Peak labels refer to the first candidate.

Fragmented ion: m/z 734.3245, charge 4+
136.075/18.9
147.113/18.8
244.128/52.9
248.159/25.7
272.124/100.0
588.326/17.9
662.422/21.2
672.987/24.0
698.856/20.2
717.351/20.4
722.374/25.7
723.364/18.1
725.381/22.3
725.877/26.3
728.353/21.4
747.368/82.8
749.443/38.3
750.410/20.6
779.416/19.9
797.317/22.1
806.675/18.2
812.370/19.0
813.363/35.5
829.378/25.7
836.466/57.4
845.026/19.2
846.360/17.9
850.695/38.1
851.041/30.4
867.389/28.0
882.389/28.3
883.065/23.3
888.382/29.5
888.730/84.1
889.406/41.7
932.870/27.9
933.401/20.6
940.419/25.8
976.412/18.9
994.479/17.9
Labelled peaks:
  147.113 y1
  248.159 y2
  749.443 y7
  836.466 y8
  850.695 y23^3
  888.382 y24^3
  940.419 y26^3
  272.124 b3
  932.870 b17^2
  976.412 b18^2
  244.128 a3
  136.075 immonium Y
Proposed peptide: DGVLDSVTDQDSKDSTYSM[Oxidation]SSTLSLTK and a potassium ion in place of a proton (+37.956 Da), position not fixed by the fragments (low)

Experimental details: The sample: organism: Saccharomyces cerevisiae. The proteins were cleaved with trypsin. Peptide fragmentation: HCD.